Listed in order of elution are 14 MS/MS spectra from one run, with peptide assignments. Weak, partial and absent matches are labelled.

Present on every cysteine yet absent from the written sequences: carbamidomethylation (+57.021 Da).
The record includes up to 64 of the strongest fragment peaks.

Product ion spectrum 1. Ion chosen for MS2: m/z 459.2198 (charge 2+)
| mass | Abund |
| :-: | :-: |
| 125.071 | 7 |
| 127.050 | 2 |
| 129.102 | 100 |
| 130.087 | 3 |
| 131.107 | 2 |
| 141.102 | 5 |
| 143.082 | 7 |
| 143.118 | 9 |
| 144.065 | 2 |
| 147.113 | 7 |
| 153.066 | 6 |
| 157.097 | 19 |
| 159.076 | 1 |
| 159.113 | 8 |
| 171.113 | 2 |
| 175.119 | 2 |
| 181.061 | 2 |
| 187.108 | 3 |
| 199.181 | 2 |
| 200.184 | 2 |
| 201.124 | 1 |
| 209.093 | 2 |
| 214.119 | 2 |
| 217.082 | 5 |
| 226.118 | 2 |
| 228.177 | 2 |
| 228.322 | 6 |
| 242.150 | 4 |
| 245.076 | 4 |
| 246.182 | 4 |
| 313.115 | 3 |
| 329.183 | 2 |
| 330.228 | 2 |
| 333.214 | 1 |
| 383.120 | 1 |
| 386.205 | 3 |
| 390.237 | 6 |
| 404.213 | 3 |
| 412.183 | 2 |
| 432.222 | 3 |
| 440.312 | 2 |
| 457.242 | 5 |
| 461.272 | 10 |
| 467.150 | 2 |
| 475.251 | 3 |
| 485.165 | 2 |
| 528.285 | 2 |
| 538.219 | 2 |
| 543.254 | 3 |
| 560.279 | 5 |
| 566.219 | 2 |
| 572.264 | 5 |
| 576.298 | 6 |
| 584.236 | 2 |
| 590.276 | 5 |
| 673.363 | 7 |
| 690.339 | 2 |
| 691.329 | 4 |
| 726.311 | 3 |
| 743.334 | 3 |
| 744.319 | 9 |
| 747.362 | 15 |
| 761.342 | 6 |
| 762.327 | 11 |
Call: DELQQER, possible
Precursor neutral mass: 916.425 Da
Peak annotations: 175.119 is y1, 217.082 is a2, 245.076 is b2, 432.222 is y3, 543.254 is y4-NH3, 560.279 is y4, 673.363 is y5

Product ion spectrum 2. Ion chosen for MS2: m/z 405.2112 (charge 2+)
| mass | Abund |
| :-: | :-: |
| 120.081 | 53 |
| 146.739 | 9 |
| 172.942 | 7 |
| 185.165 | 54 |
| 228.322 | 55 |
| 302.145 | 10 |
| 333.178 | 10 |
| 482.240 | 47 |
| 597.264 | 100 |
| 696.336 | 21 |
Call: LGFTTDR, possible
Precursor neutral mass: 808.408 Da
Peak annotations: 120.081 is imm(F), 696.336 is y6

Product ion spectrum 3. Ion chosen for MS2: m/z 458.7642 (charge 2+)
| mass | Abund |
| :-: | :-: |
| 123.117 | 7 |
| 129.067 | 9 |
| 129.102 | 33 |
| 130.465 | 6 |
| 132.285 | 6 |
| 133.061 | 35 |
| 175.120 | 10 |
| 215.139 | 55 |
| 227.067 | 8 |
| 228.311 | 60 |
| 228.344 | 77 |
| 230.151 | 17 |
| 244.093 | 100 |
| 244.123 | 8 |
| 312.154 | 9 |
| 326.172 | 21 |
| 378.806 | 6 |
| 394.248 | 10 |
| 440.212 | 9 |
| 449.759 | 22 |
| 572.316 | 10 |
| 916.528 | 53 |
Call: none found
Precursor neutral mass: 915.514 Da

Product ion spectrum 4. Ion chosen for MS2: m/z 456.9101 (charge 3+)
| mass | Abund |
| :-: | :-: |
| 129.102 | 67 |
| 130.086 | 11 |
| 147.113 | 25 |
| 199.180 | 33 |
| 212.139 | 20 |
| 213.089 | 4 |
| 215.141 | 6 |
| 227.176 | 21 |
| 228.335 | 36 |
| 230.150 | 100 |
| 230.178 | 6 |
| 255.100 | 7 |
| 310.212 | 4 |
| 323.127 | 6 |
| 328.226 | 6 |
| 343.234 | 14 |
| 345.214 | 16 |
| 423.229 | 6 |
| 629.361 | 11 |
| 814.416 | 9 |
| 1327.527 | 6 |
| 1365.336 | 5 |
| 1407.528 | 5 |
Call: TLLNQFDQYVK, likely
Precursor neutral mass: 1367.708 Da
Peak annotations: 129.102 is y1-H2O, 130.086 is y1-NH3, 147.113 is y1, 215.141 is b2, 310.212 is b3-H2O, 328.226 is b3, 423.229 is y10+++, 814.416 is b7-H2O

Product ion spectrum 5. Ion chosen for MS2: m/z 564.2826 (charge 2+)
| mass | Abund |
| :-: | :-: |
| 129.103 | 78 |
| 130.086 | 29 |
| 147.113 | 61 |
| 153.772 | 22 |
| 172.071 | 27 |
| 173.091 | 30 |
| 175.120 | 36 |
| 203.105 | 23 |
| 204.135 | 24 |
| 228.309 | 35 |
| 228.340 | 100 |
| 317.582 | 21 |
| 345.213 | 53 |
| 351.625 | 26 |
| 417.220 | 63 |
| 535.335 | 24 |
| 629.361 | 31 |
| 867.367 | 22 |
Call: unknown
Precursor neutral mass: 1126.551 Da

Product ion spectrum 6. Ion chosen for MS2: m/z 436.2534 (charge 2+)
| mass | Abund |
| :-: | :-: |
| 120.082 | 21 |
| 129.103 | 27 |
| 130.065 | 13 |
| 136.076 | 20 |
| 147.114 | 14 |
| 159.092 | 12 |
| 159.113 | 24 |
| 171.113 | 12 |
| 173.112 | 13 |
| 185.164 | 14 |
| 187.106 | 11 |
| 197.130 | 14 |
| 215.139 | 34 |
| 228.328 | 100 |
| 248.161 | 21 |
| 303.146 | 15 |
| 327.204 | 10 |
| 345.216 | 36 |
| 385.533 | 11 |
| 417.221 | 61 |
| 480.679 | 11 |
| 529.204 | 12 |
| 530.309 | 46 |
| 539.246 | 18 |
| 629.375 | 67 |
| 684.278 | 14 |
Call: EIVINGAR, probable
Precursor neutral mass: 870.492 Da | Stretches of unproven order: E1-I2, N5-R8
Peak annotations: 215.139 is a2, 327.204 is int. VIN, 417.221 is y4, 530.309 is y5, 629.375 is y6

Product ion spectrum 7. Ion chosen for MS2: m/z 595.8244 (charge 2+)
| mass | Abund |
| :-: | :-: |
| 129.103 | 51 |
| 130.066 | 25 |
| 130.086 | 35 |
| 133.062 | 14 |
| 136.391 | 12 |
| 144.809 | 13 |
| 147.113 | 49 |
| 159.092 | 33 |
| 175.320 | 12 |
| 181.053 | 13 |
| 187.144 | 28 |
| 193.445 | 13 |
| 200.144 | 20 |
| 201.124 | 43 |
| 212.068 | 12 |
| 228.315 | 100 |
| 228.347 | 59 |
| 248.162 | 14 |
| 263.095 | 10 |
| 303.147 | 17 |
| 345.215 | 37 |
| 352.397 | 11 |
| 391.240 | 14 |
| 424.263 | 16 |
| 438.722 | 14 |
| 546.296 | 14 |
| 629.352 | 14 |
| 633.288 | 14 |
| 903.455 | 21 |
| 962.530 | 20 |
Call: not identified
Precursor neutral mass: 1189.634 Da

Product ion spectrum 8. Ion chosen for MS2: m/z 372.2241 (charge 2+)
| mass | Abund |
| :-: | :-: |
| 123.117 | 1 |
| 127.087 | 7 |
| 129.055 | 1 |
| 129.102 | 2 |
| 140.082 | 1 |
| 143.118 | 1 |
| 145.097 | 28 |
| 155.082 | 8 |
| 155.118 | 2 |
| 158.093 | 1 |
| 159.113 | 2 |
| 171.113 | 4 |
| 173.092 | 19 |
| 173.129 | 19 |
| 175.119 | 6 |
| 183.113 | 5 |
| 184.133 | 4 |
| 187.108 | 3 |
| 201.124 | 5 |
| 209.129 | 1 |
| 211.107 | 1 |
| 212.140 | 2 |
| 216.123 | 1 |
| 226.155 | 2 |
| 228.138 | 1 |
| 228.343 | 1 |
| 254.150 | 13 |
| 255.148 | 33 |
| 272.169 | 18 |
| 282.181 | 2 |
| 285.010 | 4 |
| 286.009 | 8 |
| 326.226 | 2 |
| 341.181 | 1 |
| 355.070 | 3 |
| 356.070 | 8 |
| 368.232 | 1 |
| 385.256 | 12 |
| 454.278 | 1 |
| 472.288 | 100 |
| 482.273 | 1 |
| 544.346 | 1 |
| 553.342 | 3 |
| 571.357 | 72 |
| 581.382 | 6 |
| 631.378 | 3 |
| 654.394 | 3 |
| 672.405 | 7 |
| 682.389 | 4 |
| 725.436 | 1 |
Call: unidentified
Precursor neutral mass: 742.434 Da

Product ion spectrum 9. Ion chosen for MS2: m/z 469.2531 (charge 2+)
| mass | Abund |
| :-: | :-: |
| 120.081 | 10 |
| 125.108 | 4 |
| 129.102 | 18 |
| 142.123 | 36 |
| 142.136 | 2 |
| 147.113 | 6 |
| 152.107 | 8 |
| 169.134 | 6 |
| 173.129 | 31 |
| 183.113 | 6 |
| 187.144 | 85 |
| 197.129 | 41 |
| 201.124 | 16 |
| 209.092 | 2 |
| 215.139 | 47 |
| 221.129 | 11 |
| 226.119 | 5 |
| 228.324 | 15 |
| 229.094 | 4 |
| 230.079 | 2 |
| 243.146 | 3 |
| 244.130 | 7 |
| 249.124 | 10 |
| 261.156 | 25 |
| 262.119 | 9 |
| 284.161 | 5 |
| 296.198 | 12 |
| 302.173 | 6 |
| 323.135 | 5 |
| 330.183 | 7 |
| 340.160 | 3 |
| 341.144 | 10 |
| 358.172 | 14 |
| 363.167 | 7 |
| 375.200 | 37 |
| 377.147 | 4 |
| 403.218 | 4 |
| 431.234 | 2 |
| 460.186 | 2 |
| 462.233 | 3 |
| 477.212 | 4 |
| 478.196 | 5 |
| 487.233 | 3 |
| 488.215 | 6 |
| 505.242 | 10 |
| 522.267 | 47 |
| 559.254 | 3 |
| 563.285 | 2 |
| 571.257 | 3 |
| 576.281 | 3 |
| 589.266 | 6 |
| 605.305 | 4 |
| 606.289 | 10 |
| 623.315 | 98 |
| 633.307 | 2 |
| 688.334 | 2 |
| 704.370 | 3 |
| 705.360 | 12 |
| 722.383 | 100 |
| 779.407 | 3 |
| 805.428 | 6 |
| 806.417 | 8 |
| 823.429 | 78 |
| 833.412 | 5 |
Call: none found
Precursor neutral mass: 936.492 Da

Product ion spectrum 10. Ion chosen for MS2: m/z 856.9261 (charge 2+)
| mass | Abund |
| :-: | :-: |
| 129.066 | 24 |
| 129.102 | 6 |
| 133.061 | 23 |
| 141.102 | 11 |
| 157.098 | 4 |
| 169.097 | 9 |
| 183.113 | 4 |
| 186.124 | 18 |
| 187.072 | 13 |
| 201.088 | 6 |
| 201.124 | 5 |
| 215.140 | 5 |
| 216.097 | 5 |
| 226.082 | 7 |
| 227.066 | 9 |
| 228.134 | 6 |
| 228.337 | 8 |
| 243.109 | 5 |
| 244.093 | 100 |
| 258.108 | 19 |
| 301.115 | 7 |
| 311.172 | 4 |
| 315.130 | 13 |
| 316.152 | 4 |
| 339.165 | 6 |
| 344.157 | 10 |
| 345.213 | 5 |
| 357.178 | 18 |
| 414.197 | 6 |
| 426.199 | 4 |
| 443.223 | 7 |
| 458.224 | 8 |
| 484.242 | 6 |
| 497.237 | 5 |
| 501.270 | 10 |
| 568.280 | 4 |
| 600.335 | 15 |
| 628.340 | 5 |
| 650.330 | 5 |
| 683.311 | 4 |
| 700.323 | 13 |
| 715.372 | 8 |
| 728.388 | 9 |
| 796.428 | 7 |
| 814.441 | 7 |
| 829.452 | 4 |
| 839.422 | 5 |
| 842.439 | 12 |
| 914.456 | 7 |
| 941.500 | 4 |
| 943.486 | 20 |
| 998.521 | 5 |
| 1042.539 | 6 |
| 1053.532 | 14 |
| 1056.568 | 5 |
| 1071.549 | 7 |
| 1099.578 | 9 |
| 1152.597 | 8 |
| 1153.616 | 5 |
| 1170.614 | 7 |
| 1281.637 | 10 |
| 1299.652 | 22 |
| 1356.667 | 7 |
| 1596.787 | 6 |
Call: not identified
Precursor neutral mass: 1711.838 Da

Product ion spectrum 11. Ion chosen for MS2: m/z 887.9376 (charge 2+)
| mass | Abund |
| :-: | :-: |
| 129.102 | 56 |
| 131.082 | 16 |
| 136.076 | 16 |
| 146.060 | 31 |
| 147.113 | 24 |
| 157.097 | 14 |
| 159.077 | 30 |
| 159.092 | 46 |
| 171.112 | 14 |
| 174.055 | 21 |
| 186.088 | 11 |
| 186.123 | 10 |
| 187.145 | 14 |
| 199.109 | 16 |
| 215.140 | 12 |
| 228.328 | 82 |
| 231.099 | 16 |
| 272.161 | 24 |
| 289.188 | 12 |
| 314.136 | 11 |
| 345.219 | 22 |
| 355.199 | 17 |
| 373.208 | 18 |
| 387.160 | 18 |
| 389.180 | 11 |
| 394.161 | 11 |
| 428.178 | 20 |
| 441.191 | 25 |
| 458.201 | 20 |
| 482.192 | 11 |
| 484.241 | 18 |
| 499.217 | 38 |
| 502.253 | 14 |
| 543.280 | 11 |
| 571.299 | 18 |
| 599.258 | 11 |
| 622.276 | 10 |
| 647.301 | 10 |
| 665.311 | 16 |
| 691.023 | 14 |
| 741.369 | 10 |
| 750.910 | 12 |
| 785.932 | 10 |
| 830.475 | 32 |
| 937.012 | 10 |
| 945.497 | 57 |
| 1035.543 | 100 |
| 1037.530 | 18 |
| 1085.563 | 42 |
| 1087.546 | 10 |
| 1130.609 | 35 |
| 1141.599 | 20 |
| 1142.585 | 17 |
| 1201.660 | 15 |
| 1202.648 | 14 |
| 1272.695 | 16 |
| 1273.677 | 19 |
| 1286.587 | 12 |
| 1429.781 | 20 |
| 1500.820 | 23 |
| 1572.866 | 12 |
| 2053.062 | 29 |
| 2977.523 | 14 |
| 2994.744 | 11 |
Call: not identified
Precursor neutral mass: 1773.861 Da

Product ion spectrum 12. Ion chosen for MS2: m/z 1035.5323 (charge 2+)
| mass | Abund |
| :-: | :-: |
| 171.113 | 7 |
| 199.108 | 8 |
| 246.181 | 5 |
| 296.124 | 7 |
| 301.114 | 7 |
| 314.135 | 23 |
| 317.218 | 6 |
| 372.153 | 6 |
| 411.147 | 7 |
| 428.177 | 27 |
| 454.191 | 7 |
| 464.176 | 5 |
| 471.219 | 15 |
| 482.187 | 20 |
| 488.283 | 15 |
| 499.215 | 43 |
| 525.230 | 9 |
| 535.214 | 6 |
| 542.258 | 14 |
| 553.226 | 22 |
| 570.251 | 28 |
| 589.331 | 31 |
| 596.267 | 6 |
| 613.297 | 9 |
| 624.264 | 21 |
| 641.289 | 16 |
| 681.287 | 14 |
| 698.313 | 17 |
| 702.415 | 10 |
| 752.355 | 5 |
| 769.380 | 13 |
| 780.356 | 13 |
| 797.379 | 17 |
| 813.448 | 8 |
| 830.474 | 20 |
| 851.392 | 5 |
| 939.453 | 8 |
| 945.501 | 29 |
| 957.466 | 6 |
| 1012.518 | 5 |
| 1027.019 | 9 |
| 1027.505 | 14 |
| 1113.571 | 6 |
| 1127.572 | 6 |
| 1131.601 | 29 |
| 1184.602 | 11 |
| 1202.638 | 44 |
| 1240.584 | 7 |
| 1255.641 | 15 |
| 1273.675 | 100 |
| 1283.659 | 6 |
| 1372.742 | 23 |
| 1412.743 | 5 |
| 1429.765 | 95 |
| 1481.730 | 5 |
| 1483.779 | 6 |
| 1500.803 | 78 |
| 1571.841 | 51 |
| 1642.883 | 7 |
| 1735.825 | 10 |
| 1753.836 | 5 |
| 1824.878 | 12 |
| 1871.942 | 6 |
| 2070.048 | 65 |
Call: unidentified
Precursor neutral mass: 2069.050 Da

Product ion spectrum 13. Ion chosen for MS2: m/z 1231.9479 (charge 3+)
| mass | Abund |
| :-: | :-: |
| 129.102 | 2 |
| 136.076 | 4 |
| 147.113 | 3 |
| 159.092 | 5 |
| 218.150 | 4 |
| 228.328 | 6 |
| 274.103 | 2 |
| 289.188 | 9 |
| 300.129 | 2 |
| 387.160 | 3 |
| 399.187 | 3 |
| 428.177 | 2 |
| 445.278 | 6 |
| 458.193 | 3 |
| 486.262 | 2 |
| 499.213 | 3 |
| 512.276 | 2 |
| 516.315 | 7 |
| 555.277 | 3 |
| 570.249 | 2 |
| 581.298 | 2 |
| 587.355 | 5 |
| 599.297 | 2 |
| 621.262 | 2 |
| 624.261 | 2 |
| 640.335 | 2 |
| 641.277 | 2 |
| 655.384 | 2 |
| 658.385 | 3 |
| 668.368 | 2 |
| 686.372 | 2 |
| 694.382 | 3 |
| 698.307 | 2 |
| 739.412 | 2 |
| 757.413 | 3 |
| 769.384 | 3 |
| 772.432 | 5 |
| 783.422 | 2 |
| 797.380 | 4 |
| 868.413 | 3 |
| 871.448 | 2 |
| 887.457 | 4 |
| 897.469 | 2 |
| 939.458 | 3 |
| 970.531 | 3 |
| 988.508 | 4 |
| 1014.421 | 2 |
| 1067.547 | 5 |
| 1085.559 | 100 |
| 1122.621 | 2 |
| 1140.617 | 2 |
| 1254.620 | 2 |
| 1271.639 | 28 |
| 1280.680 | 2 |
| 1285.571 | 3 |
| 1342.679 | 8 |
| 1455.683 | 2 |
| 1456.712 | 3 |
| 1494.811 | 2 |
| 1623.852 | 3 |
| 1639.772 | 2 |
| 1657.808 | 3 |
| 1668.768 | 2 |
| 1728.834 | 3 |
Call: no confident match
Precursor neutral mass: 3692.822 Da

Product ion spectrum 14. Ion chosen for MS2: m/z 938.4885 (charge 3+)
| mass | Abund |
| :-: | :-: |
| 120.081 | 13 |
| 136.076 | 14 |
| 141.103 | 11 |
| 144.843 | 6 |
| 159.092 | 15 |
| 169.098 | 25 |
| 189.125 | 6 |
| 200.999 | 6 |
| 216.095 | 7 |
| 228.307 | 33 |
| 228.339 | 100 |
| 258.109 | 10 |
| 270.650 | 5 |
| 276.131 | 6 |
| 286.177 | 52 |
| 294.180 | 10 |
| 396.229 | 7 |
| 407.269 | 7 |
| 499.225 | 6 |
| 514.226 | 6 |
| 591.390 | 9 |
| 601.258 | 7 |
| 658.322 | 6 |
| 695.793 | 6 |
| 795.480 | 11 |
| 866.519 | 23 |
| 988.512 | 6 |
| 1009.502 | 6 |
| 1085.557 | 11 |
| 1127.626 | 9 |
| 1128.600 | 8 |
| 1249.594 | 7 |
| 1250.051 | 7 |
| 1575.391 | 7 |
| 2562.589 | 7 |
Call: AGFPPVLLAPINFDALYQSQQEQPAV, possible
Precursor neutral mass: 2812.444 Da
Peak annotations: 120.081 is imm(F), 136.076 is imm(Y), 189.125 is y2, 286.177 is y3, 294.180 is int. PPV, 396.229 is y4-H2O, 407.269 is int. PPVL, 514.226 is int. QQEQ, 591.390 is int. PPVLLA, 658.322 is int. PINFDA, 795.480 is b8, 866.519 is b9

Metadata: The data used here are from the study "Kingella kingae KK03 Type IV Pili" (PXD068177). Biological source: Kingella kingae PYKK081. The sample: strain: KK03; genotype: wild type; material: purified type IV pili; medium: chocolate agar. The proteins underwent trypsin digestion. Recorded on Orbitrap Exploris 480.